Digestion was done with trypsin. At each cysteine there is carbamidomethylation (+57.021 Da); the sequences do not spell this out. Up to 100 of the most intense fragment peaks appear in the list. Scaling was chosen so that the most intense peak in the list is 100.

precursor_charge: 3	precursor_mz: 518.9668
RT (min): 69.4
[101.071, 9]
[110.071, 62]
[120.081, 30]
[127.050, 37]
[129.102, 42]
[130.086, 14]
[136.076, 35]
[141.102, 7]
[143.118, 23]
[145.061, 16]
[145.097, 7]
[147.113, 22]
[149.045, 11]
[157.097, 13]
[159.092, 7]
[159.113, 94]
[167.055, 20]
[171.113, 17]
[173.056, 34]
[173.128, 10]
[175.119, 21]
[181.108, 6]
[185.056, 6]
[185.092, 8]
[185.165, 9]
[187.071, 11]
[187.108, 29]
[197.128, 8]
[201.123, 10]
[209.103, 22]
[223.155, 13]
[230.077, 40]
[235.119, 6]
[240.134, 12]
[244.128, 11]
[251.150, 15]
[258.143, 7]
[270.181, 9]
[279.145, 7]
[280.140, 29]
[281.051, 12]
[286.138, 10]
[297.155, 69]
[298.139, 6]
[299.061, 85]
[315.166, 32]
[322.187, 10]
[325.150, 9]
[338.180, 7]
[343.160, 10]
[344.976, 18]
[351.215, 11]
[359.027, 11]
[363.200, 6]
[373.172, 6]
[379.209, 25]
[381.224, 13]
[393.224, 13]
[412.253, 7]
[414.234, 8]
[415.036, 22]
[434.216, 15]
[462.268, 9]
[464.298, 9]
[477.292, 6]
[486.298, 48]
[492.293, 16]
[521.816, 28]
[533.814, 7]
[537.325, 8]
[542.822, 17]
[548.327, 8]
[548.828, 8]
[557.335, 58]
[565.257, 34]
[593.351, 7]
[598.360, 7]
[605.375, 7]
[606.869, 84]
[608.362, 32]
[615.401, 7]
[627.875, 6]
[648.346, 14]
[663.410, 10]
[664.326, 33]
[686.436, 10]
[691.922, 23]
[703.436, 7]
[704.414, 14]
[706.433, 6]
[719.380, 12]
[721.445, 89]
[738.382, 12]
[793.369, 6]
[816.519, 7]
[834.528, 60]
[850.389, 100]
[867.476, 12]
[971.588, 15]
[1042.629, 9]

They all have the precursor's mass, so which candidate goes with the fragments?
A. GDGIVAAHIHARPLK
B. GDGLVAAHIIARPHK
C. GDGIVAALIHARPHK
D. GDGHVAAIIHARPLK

The answer is B.

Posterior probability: 99%
Fragment assignments: 110.07 [imm(H)]; 129.10 [y_1-H2O]; 130.09 [y_1-NH3]; 145.06 [a_2]; 147.11 [y_1]; 173.06 [b_2]; 230.08 [b_3]; 270.18 [internal-GLV]; 280.14 [internal-AAH]; 286.14 [internal-DGL]; 315.17 [a_4]; 322.19 [internal-AHI]; 325.15 [b_4-H2O]; 343.16 [b_4]; 379.21 [internal-VAAH]; 381.22 [y_3]; 393.22 [internal-AAHI]; 486.30 [y_8²⁺]; 521.82 [y_9²⁺]; 537.33 [y_4]; 557.34 [y_10²⁺]; 598.36 [y_11-NH3²⁺]; 606.87 [y_11²⁺]; 608.36 [y_5]; 663.41 [y_12²⁺]; 691.92 [y_13²⁺]; 704.41 [y_6-NH3]; 721.45 [y_6]; 834.53 [y_7]; 971.59 [y_8]; 1042.63 [y_9]